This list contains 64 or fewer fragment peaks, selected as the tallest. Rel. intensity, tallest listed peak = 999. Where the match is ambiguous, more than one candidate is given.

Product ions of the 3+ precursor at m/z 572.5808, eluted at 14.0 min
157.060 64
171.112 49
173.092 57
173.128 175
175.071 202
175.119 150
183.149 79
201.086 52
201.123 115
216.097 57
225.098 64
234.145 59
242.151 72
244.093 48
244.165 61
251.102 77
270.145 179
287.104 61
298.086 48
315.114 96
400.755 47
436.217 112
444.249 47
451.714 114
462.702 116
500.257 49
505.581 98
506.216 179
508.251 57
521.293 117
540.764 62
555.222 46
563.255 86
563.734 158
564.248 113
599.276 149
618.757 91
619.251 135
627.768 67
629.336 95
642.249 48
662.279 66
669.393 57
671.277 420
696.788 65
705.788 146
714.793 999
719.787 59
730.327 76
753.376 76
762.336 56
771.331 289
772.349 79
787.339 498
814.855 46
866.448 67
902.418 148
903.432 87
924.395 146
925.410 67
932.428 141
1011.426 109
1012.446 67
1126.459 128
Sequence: SSLSSQDSHGMYSSSR (0.99)
PTMs: none | Calculated mass: 1714.7217 Da | Precursor error: -0.6 ppm | Matched intensity: 68% | Cleavages seen: 13 of 15 | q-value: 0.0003 | Neutral mass: 1714.721 Da | Order not shown by the fragments: none
Labelled peaks:
- 175.12: y1
- 436.22: y4
- 599.28: y5
- 730.33: y6
- 787.34: y7
- 924.40: y8
- 462.70: y8++
- 1011.43: y9
- 506.22: y9++
- 1126.46: y10
- 563.73: y10++
- 627.77: y11++
- 671.28: y12++
- 714.79: y13++
- 771.33: y14++
- 814.86: y15++
- 175.07: b2
- 555.22: y10-NH3++
- 618.76: y11-H2O++
- 619.25: y11-NH3++
- 662.28: y12-H2O++
- 705.79: y13-H2O++
- 762.34: y14-H2O++
- 157.06: b2-H2O
- 270.15: b3-H2O
- 173.13: SL-CO internal
- 201.12: SL internal
- 216.10: SQ internal
- 225.10: SH internal
- 244.09: QD internal
- 251.10: YS internal

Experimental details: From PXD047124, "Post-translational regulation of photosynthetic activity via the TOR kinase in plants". Source organism: Nicotiana benthamiana. The protein sample was treated with trypsin for digestion. Which instrument and fragmentation? Q Exactive and HCD.